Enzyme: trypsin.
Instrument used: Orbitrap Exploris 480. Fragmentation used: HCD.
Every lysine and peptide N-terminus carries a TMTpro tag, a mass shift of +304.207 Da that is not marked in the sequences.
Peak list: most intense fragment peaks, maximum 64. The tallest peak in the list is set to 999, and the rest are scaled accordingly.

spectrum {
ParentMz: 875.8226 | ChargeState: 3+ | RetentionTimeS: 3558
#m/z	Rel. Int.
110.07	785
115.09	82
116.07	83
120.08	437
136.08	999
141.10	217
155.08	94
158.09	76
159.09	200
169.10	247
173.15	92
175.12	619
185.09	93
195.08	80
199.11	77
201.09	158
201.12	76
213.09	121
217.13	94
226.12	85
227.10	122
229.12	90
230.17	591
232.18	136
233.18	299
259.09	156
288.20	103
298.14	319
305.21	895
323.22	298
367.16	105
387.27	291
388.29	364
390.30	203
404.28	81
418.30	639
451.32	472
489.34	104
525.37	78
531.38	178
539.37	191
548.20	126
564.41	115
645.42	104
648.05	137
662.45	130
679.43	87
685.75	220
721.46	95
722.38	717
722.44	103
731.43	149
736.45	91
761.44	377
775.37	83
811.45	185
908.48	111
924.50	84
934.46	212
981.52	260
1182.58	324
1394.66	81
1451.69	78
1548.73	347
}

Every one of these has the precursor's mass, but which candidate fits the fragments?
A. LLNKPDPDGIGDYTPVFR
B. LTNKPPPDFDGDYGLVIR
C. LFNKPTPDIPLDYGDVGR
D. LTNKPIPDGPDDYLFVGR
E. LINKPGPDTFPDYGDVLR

(E)

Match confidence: very strong
Fragment matches:
120.08  imm F
136.08  imm Y
158.09  y1-NH3
175.12  y1
288.20  y2
305.21  tag ion
367.16  PGPD internal
387.27  y3
390.30  a1
418.30  b1
531.38  b2
539.37  b4^2
548.20  PDYGD internal
645.42  b3
722.38  y6
722.44  b8^2
934.46  y8
1182.58  y10
1394.66  y12
1451.69  y13
1548.73  y14